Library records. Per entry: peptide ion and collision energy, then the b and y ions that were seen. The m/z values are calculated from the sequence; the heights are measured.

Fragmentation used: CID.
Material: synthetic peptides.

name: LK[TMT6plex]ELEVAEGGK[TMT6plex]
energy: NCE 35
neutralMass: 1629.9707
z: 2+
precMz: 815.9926
mz: [345.703, 376.276, 471.349, 571.337, 599.848, 600.392, 628.358, 713.476, 789.467, 842.518, 918.509, 1031.593, 1160.636, 1255.710]
int: [30, 619, 370, 10, 20, 999, 160, 579, 20, 300, 519, 599, 370, 240]
ann: ["y5(2+)", "y1", "b2", "b8(2+)", "b9(2+)", "b3", "b10(2+)", "b4", "y6", "b5", "y7", "y8", "y9", "b10"]

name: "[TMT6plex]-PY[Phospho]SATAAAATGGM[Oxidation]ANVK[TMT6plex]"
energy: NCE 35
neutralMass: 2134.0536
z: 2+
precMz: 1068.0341
mz: [376.276, 475.344, 570.253, 589.387, 657.285, 660.424, 704.377, 728.322, 783.411, 807.460, 829.369, 864.481, 900.407, 904.926, 921.503, 971.444, 1022.550, 1042.481, 1093.587, 1113.518, 1164.624, 1214.566, 1235.661, 1271.587, 1306.699, 1328.609, 1407.746, 1475.644, 1478.783, 1546.681, 1565.815, 1660.724, 1759.792, 1808.845]
int: [559, 130, 50, 250, 50, 240, 10, 250, 60, 160, 180, 210, 619, 100, 569, 809, 699, 999, 509, 769, 490, 30, 500, 80, 230, 160, 150, 170, 70, 110, 50, 130, 360, 40]
ann: ["y1", "y2", "b2", "y3", "b3", "y4", "y13(2+)", "b4", "y15(2+)", "y5", "b5", "y6", "b6", "y16(2+)", "y7", "b7", "y8", "b8", "y9", "b9", "y10", "b10", "y11", "b11", "y12", "b12", "y13", "b13", "y14", "b14", "y15", "b15", "b16", "y16"]

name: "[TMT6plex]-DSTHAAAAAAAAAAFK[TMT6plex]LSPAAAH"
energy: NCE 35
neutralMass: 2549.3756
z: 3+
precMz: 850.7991
mz: [298.151, 335.672, 345.197, 369.188, 371.190, 406.709, 432.229, 442.227, 466.241, 477.746, 512.311, 513.264, 533.277, 548.783, 553.273, 584.301, 585.845, 619.820, 621.364, 655.339, 656.882, 666.357, 670.336, 690.857, 692.401, 727.919, 741.373, 763.438, 764.391, 798.957, 812.410, 834.475, 869.994, 883.447, 905.512, 941.031, 943.020, 954.484, 999.562, 1009.560, 1023.615, 1025.521, 1043.078, 1060.084, 1091.605, 1096.558, 1103.600, 1127.123, 1162.642, 1167.596, 1170.683, 1198.160, 1238.633, 1241.720, 1309.670, 1312.757, 1380.707, 1383.795, 1454.832, 1525.869, 1527.775]
int: [20, 40, 110, 10, 30, 80, 10, 90, 180, 190, 20, 220, 30, 300, 80, 200, 60, 220, 40, 170, 80, 100, 40, 80, 50, 40, 90, 70, 70, 90, 220, 70, 30, 50, 20, 30, 410, 60, 300, 30, 80, 70, 999, 30, 40, 60, 90, 140, 320, 40, 100, 659, 30, 90, 30, 50, 20, 30, 30, 20, 20]
ann: ["y3", "b4(2+)", "b1", "y4", "b5(2+)", "b6(2+)", "b2", "b7(2+)", "y5", "b8(2+)", "y8(2+)", "b9(2+)", "b3", "b10(2+)", "y6", "b11(2+)", "y9(2+)", "b12(2+)", "y10(2+)", "b13(2+)", "y11(2+)", "y7", "b4", "b14(2+)", "y12(2+)", "y13(2+)", "b5", "y14(2+)", "b15(2+)", "y15(2+)", "b6", "y16(2+)", "y17(2+)", "b7", "y18(2+)", "y19(2+)", "b16(2+)", "b8", "b17(2+)", "y20(2+)", "y8", "b9", "b18(2+)", "y21(2+)", "b19(2+)", "b10", "y22(2+)", "b20(2+)", "b21(2+)", "b11", "y9", "b22(2+)", "b12", "y10", "b13", "y11", "b14", "y12", "y13", "y14", "b15"]

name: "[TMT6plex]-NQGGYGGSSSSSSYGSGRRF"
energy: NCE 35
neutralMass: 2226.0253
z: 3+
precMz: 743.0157
mz: [344.213, 472.272, 529.293, 586.315, 679.363, 682.813, 711.324, 749.378, 806.399, 821.366, 849.877, 863.421, 878.388, 942.417, 950.453, 953.430, 1037.485, 1124.517]
int: [111, 111, 74, 296, 74, 74, 999, 222, 148, 37, 74, 222, 333, 259, 148, 185, 333, 37]
ann: ["b1", "b2", "b3", "b4", "y6", "y13(2+)", "y14(2+)", "b5", "b6", "y16(2+)", "y17(2+)", "b7", "y18(2+)", "y19(2+)", "b8", "b18(2+)", "b9", "b10"]

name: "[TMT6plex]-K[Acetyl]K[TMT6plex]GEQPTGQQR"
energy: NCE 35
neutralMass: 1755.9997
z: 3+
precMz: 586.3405
mz: [175.119, 200.642, 303.178, 343.683, 379.270, 400.276, 407.781, 431.236, 472.302, 488.258, 500.744, 536.332, 589.305, 635.382, 663.893, 679.373, 686.358, 727.922, 757.534, 791.951, 814.417, 943.459, 1000.481, 1071.656]
int: [50, 40, 40, 50, 70, 110, 80, 30, 589, 90, 30, 999, 20, 240, 150, 280, 559, 490, 50, 390, 220, 70, 50, 40]
ann: ["y1", "b1(2+)", "y2", "y6(2+)", "b2(2+)", "b1", "b3(2+)", "y3", "b4(2+)", "y4", "y9(2+)", "b5(2+)", "y5", "b7(2+)", "b8(2+)", "y10(2+)", "y6", "b9(2+)", "b2", "b10(2+)", "y7", "y8", "y9", "b5"]

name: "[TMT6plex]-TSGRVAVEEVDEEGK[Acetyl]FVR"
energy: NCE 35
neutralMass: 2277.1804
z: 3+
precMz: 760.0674
mz: [316.190, 331.218, 401.243, 418.250, 421.256, 450.777, 475.271, 515.298, 560.785, 579.819, 591.361, 629.354, 631.372, 648.383, 686.867, 689.828, 730.441, 739.362, 751.388, 777.425, 815.910, 824.415, 844.420, 900.546, 902.465, 906.468, 929.473, 930.976, 974.492, 1003.007, 1021.495, 1029.589, 1052.542, 1120.563, 1158.632, 1249.606, 1378.649]
int: [40, 20, 30, 10, 50, 40, 20, 220, 10, 270, 20, 130, 40, 270, 999, 20, 60, 400, 200, 120, 240, 10, 70, 20, 30, 380, 220, 90, 80, 200, 140, 20, 70, 90, 20, 70, 20]
ann: ["b4(2+)", "b1", "b6(2+)", "b2", "y3", "b7(2+)", "b3", "b8(2+)", "y9(2+)", "b9(2+)", "y4", "b10(2+)", "b4", "y5", "b11(2+)", "y11(2+)", "b5", "y12(2+)", "b12(2+)", "y6", "b13(2+)", "y14(2+)", "b14(2+)", "b7", "y15(2+)", "y7", "b15(2+)", "y16(2+)", "y17(2+)", "b16(2+)", "y8", "b8", "b17(2+)", "y9", "b9", "y10", "y11"]

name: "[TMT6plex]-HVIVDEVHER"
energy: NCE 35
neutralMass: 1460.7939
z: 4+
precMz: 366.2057
mz: [175.119, 184.118, 221.114, 233.652, 262.124, 270.648, 290.194, 295.147, 304.162, 332.842, 335.169, 339.729, 386.887, 392.683, 397.242, 429.901, 441.220, 442.217, 461.763, 466.298, 498.759, 511.298, 540.289, 548.293, 579.382, 669.331, 678.450, 784.358, 793.477]
int: [120, 40, 200, 60, 10, 500, 130, 20, 130, 70, 80, 210, 30, 200, 210, 120, 170, 999, 300, 260, 230, 10, 40, 30, 80, 30, 30, 60, 10]
ann: ["y1", "b1(2+)", "y3(2+)", "b2(2+)", "y6(3+)", "y4(2+)", "b3(2+)", "y7(3+)", "y2", "y8(3+)", "y5(2+)", "b4(2+)", "b8(3+)", "y6(2+)", "b5(2+)", "b9(3+)", "y3", "y7(2+)", "b6(2+)", "b2", "y8(2+)", "b7(2+)", "y4", "y9(2+)", "b3", "y5", "b4", "y6", "b5"]

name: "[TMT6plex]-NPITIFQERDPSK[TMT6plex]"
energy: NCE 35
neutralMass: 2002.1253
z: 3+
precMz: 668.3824
mz: [280.684, 344.213, 376.276, 416.248, 441.266, 463.308, 480.769, 544.799, 554.350, 560.361, 618.333, 655.398, 674.875, 675.387, 722.393, 725.399, 768.482, 770.920, 781.941, 814.436, 830.467, 831.489, 915.550, 960.531, 1043.609, 1172.651, 1235.658, 1443.779]
int: [10, 200, 170, 100, 20, 60, 20, 20, 60, 789, 80, 130, 30, 50, 999, 110, 130, 20, 30, 80, 819, 150, 140, 20, 30, 40, 10, 20]
ann: ["y3(2+)", "b1", "y1", "y5(2+)", "b2", "y2", "y6(2+)", "y7(2+)", "b3", "y3", "y8(2+)", "b4", "y9(2+)", "y4", "b10(2+)", "y10(2+)", "b5", "b11(2+)", "y11(2+)", "b12(2+)", "y12(2+)", "y5", "b6", "y6", "b7", "b8", "y8", "b10"]

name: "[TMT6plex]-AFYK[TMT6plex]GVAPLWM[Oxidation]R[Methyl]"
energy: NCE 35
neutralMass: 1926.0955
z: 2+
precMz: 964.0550
mz: [301.207, 402.215, 448.276, 480.260, 522.249, 562.847, 598.366, 611.339, 635.333, 646.892, 658.889, 703.434, 732.386, 740.421, 796.474, 803.423, 813.955, 869.991, 902.492, 959.513, 968.597, 1025.618, 1124.687, 1195.724, 1292.777, 1316.771, 1405.861, 1479.834, 1591.940, 1626.903, 1738.975]
int: [90, 50, 210, 70, 30, 80, 200, 180, 40, 30, 250, 380, 280, 200, 310, 330, 290, 150, 100, 10, 330, 210, 619, 999, 40, 100, 200, 80, 90, 60, 80]
ann: ["b1", "y6(2+)", "b2", "y8(2+)", "y3", "b6(2+)", "b7(2+)", "b3", "y4", "b8(2+)", "y9(2+)", "b9(2+)", "y5", "y10(2+)", "b10(2+)", "y6", "y11(2+)", "b11(2+)", "y7", "y8", "b4", "b5", "b6", "b7", "b8", "y9", "b9", "y10", "b10", "y11", "b11"]

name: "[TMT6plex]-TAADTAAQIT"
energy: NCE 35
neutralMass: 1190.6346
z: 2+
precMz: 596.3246
mz: [233.150, 361.208, 432.245, 760.404, 831.441, 959.500]
int: [182, 91, 91, 363, 272, 999]
ann: ["y2", "y3", "y4", "b6", "b7", "b8"]

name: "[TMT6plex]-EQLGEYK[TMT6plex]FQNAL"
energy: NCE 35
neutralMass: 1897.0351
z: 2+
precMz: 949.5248
mz: [359.213, 487.271, 600.355, 653.874, 657.377, 727.408, 770.422, 786.419, 791.438, 848.459, 883.978, 949.483, 1112.630, 1241.673, 1298.694, 1306.741, 1411.778, 1453.809, 1539.837, 1581.868]
int: [160, 290, 210, 390, 110, 200, 10, 390, 509, 999, 689, 80, 310, 70, 390, 110, 150, 70, 140, 20]
ann: ["b1", "b2", "b3", "b7(2+)", "b4", "b8(2+)", "y11(2+)", "b5", "b9(2+)", "b10(2+)", "b11(2+)", "b6", "y7", "y8", "y9", "b7", "y10", "b8", "y11", "b9"]

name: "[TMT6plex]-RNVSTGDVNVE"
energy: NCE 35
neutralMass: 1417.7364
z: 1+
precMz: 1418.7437
mz: [500.314, 599.383, 787.462, 844.484, 959.511, 1058.579, 1172.622, 1271.691]
int: [20, 10, 10, 30, 999, 20, 80, 150]
ann: ["b2", "b3", "b5", "b6", "b7", "b8", "b9", "b10"]

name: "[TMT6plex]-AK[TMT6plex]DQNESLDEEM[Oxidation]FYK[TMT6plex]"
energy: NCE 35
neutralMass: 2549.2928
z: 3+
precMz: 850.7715
mz: [376.276, 387.250, 508.300, 539.339, 572.822, 616.338, 658.465, 672.880, 686.407, 730.393, 773.492, 794.915, 833.443, 859.436, 901.551, 932.954, 962.485, 1006.488, 1088.019, 1091.528, 1206.555, 1777.815]
int: [285, 642, 71, 285, 428, 214, 71, 285, 357, 999, 143, 428, 285, 428, 285, 214, 143, 214, 143, 285, 143, 71]
ann: ["y1", "b3(2+)", "b5(2+)", "y2", "b6(2+)", "b7(2+)", "b2", "b8(2+)", "y3", "b9(2+)", "b3", "b10(2+)", "y4", "b11(2+)", "b4", "b12(2+)", "y5", "b13(2+)", "b14(2+)", "y6", "y7", "y12"]